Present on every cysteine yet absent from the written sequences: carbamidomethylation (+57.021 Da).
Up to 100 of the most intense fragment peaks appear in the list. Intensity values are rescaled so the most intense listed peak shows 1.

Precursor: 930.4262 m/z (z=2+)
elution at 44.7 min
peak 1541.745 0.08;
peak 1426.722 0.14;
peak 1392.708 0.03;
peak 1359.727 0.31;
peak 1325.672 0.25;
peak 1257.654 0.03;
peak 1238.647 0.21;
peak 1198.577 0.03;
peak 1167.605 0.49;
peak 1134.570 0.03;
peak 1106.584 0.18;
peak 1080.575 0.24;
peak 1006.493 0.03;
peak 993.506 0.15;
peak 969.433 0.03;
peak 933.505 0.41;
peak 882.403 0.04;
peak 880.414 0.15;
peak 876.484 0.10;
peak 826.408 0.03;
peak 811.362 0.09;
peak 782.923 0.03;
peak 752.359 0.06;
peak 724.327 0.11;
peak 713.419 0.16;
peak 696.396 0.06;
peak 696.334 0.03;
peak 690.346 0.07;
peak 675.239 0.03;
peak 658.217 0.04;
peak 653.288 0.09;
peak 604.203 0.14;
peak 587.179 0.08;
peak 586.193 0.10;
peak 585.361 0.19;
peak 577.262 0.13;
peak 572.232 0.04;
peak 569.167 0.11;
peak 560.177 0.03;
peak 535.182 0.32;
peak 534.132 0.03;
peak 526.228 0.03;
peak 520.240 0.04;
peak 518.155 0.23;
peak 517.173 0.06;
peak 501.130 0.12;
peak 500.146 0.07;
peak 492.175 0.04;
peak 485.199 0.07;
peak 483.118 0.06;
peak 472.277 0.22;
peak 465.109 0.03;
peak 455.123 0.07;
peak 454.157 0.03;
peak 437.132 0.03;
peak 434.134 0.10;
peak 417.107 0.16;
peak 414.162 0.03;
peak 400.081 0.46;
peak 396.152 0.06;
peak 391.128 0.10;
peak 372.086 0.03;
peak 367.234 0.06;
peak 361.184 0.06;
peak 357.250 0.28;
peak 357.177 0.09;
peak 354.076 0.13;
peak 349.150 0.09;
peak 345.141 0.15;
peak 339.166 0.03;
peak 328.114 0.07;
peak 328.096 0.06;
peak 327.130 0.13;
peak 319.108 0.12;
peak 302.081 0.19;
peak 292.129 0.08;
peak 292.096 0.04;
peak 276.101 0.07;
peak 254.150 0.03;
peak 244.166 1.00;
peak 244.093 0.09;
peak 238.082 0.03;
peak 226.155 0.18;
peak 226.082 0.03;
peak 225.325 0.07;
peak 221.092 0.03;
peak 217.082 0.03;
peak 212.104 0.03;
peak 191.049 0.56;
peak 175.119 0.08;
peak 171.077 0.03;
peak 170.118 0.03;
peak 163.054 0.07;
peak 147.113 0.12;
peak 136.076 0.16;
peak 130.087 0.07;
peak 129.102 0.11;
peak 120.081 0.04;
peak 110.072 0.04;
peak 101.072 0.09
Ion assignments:
147.11  y1 +K
244.17  y2 +P
357.25  y3 +L
472.28  y4 +D
585.36  y5 +L
713.42  y6 +Q
876.48  y7 +Y
933.51  y8 +G
1080.58  y9 +F
1167.61  y10 +S
1238.65  y11 +A
1325.67  y12 +S
1426.72  y13 +T
1541.75  y14 +D
191.05  b1 +(+43.01)-M(+15.99)
319.11  b2 +Q
434.13  b3 +D
535.18  b4 +T
129.10  y1-H2O
130.09  y1-NH3
226.16  y2-H2O
696.40  y6-NH3
826.41  y15-H2O++
302.08  b2-NH3
417.11  b3-NH3
517.17  b4-H2O
518.16  b4-NH3
604.20  b5-H2O
675.24  b6-H2O
163.05  a1
217.08  internal DT
221.09  internal GY
244.09  internal QD
292.13  internal YQ
327.13  internal QDT-H2O
345.14  internal QDT
349.15  internal GYQ
357.18  internal QLD
520.24  internal YQLD
101.07  Q immonium
120.08  F immonium
136.08  Y immonium
Possible peptides:
  (+43.01)-M(+15.99)QDTSASFGYQLDLPK | 85%
Mods: carbamylation on the N-terminus and oxidation on M1
Precursor mass error: -1.5 ppm
Explained intensity: 64%
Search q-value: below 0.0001
From protein: Mitochondrial import receptor subunit TOM40 homolog (Tomm40, Q9QYA2)
Taxon: Mus musculus
Precursor neutral mass: 1858.838 Da

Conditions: Biological source: Mus musculus. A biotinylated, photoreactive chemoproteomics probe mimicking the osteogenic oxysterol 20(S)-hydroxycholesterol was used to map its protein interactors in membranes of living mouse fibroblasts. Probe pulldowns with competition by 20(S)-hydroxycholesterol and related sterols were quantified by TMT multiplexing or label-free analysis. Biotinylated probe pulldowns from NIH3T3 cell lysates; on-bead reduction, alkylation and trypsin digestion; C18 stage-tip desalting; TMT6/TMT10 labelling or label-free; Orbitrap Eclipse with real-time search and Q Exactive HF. Protein cleavage by trypsin. The method of fragmentation was HCD.